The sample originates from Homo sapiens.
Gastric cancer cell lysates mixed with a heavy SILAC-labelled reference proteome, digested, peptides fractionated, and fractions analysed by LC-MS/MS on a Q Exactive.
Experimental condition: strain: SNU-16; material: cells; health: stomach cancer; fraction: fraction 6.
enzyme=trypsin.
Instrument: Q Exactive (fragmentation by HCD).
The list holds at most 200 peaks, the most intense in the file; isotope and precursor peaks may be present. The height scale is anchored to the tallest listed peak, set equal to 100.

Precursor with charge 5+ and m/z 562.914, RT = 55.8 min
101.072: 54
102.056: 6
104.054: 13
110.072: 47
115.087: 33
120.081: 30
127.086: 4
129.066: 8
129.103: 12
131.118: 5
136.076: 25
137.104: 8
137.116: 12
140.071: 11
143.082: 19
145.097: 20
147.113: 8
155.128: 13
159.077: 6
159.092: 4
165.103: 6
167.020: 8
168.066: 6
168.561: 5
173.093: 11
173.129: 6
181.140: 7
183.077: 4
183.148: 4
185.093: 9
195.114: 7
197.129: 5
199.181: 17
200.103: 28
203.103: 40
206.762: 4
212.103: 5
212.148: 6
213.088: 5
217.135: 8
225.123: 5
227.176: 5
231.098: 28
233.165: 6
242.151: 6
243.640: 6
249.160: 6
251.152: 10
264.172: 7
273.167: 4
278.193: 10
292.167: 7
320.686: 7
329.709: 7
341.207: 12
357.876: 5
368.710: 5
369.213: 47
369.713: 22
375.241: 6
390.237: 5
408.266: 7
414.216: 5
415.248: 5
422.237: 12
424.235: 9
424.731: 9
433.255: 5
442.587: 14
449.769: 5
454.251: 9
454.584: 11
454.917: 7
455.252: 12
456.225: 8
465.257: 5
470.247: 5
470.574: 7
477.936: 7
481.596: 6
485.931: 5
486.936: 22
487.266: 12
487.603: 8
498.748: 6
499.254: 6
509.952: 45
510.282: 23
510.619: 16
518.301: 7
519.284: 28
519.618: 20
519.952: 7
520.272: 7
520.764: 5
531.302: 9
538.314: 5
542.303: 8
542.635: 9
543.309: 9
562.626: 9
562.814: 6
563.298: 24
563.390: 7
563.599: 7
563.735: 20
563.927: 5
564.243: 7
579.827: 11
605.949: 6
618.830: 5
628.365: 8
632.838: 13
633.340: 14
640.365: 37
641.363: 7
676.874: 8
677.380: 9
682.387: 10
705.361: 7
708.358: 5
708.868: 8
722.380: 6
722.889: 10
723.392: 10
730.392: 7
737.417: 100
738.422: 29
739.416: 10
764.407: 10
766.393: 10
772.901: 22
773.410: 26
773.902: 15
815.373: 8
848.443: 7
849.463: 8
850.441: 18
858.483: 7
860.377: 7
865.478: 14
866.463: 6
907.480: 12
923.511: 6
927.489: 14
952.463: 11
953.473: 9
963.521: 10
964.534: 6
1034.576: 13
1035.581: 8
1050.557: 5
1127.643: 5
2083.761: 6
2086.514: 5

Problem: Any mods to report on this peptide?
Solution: Yes; a heavy SILAC label on R8 and a heavy SILAC label on R25.

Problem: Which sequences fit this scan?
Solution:
#1 TEEQGIPR(+6.02)PLHPPPPPPVQPPQHPR(+6.02) | 0.99

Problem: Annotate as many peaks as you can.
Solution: 737.417: y6; 101.072: immonium Q; 110.072: immonium H; 369.213: y6²⁺; 203.103: a2; 640.365: y5; 738.422: y6 iso1; 519.284: b14³⁺; 231.098: b2; 369.713: y6²⁺ iso1; 486.936: b13³⁺; 519.618: b14³⁺ iso1; 633.340: b11²⁺ iso1; 865.478: y7; 632.838: b11²⁺; 422.237: b11³⁺; 487.266: b13³⁺ iso1; 454.584: b12³⁺; 579.827: y10²⁺; 278.193: y2; 677.380: y12²⁺ iso1; 531.302: y9²⁺; 424.731: y7-NH3²⁺; 543.309: y4; 487.603: b13³⁺ iso2; 676.874: y12²⁺; 628.365: y11²⁺; 848.443: y7-NH3; 320.686: y5²⁺; 519.952: b14³⁺ iso2; 181.140: y1; 454.917: b12³⁺ iso1; 292.167: internal PPP; 641.363: y5 iso1; 866.463: b16-H2O²⁺; 102.056: immonium E; 213.088: b2-H2O; 415.248: y3

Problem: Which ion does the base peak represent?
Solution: m/z 737.417 represents y6, namely the last 6 residues (PPQHPR), charge 1+.

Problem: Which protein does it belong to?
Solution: Apoptotic chromatin condensation inducer in the nucleus (ACIN1, Q9UKV3), residues 1108 to 1132.

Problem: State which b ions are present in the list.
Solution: b2, b11, b12, b13 and b14.

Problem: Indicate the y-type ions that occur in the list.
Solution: y1, y2, y3, y4, y5, y6, y7, y9, y10, y11 and y12.